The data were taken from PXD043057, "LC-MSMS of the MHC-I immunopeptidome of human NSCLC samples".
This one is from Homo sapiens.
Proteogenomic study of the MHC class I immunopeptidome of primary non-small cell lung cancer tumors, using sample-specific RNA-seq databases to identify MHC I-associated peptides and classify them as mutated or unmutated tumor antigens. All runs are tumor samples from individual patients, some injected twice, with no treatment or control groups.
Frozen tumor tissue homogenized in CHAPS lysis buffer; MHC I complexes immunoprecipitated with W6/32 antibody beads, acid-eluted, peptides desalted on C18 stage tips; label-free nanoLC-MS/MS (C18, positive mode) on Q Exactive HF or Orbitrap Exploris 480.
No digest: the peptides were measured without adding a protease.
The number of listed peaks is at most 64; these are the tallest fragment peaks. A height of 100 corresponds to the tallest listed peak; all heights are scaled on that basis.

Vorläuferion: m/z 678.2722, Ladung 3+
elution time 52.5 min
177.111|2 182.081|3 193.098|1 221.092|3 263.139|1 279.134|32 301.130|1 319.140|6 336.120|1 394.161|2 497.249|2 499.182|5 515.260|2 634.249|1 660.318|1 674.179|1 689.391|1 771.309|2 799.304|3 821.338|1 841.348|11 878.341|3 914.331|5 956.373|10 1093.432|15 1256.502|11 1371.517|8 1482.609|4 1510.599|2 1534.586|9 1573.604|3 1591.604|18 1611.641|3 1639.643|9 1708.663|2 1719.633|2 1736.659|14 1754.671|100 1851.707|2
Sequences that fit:
1) YGYDYHDYRGGYEDPY (99%)
Molecular formula: C94H113N21O31
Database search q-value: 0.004
Protein match: Heterogeneous nuclear ribonucleoprotein R (HNRNPR, O43390)
Taxon: Homo sapiens
Residues the ladder does not order: Y1-G2, Y3-D4, Y5-H6, Y8-Y12
Peaks accounted for:
| m/z | ion |
|---|---|
| 182.08 | y1 |
| 279.13 | y2 |
| 394.16 | y3 |
| 221.09 | b2 |
| 499.18 | b4 |
| 799.30 | b6 |
| 914.33 | b7 |
| 1510.60 | b12 |
| 1639.64 | b13 |
| 1754.67 | b14 |
| 1851.71 | b15 |
| 1736.66 | b14-H2O |
| 193.10 | a2 |
| 771.31 | a6 |
| 1482.61 | a12 |
| 1611.64 | a13 |
| 301.13 | internal YH |
| 336.12 | internal GYD |